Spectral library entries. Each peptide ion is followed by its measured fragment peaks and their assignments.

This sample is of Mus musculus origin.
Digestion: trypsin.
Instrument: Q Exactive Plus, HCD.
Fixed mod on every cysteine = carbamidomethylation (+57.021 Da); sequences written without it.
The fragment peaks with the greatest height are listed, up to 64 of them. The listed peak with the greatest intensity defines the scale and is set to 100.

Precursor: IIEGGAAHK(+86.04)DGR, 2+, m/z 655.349
(110.071,5%) = imm H
(120.389,3%)
(120.400,2%)
(129.102,3%)
(170.118,3%)
(173.479,5%)
(175.119,4%) = y1
(199.181,75%) = a2
(215.139,5%) = internal IE-28
(227.176,22%) = b2
(232.141,42%) = y2
(243.135,6%) = internal IE
(244.094,2%) = internal EGG
(269.125,3%)
(287.135,2%)
(297.119,3%)
(300.157,2%) = internal IEG
(315.131,3%) = internal EGGA
(347.169,10%) = y3
(349.682,8%)
(352.200,2%) = internal HK(+86.04)
(357.178,2%) = internal IEGG
(385.201,4%) = y6^2+
(386.171,2%)
(394.187,2%)
(428.222,3%)
(449.234,6%) = y8^2+
(477.741,18%) = y9^2+
(505.219,2%)
(513.301,2%)
(522.614,2%)
(523.228,4%)
(533.258,18%) = y10-18^2+
(542.264,27%) = y10^2+
(561.301,14%) = y4
(598.807,12%) = y11^2+
(666.322,2%)
(681.342,2%)
(698.361,23%) = y5
(721.412,2%)
(723.349,3%)
(737.360,2%)
(769.398,18%) = y6
(834.379,4%)
(840.434,8%) = y7
(852.383,4%)
(897.458,12%) = y8
(909.404,2%)
(927.439,2%)
(937.457,2%) = y9-17
(938.430,2%)
(954.478,59%) = y9
(965.486,2%)
(1005.498,2%)
(1023.497,2%)
(1048.487,2%)
(1049.475,2%)
(1065.503,14%) = y10-18
(1067.493,2%)
(1078.570,3%)
(1083.520,100%) = y10
(1083.802,2%)
(1175.520,2%)
(1196.598,9%) = y11
Match probability: 0.90